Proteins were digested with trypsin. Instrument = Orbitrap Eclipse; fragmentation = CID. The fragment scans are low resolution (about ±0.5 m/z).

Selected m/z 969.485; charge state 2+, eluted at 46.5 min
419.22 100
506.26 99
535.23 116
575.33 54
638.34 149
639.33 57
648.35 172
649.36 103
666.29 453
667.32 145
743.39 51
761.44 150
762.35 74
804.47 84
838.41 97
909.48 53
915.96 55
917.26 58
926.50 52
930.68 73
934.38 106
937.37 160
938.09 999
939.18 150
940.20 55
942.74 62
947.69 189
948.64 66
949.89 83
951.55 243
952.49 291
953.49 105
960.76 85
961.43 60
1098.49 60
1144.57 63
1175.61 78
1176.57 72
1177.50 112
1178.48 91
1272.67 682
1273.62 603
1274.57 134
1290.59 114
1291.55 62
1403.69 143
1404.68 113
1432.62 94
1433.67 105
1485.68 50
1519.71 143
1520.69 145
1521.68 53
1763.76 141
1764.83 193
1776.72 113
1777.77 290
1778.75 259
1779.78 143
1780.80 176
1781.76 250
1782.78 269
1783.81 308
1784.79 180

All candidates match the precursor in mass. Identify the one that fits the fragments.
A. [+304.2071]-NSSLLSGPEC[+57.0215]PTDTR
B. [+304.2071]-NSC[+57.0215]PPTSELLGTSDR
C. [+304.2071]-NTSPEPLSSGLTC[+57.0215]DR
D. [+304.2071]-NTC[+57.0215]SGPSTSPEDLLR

B, namely [+304.2071]-NSC[+57.0215]PPTSELLGTSDR.

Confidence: 99%
Interpreted peaks: 535.23 (y5); 761.44 (y7); 1175.61 (y11); 1272.67 (y12); 1432.62 (y13); 1519.71 (y14); 419.22 (b1); 506.26 (b2); 666.29 (b3); 961.43 (b6); 1177.50 (b8); 1290.59 (b9); 1403.69 (b10); 1763.76 (b14); 743.39 (y7-H2O); 638.34 (a3); 648.35 (y6 or b3-H2O); 960.76 (precursor-H2O²⁺); 667.32 (b3+i); 762.35 (y7+i); 1176.57 (y11+i); 1178.48 (b8+i); 1273.62 (y12+i); 1291.55 (b9+i); 1404.68 (b10+i); 1433.67 (y13+i); 1520.69 (y14+i)